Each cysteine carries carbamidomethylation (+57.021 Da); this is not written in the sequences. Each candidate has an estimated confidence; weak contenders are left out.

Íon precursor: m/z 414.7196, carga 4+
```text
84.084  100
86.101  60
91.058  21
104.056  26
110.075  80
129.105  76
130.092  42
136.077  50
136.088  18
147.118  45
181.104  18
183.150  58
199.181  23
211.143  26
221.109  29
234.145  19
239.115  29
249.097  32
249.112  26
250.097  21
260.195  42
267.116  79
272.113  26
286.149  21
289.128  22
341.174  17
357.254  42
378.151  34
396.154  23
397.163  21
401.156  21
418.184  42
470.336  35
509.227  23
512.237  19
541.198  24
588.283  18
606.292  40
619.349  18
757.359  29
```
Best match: CKEPLEHEYPLLK (confidence 90%)
Mods: only the fixed ones
Molecular formula: C75H118N18O22S
Monoisotopic mass: 1654.8389 Da
Explained intensity: 17%
Bond coverage: 5 of 12
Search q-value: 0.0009
Residues whose order the peaks leave open: C1-K2, E3-E6, H7-E8, P10-L11, L12-K13
Peaks accounted for: Y immonium at 136.077; y2 at 260.195; y4 at 470.336; b6 at 757.359; b4-H2O++ at 249.112; b2 at 289.128; b3-NH3 at 401.156; b8++ at 512.237

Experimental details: Experimental condition: organism: Helicobacter pylori. Digest: trypsin.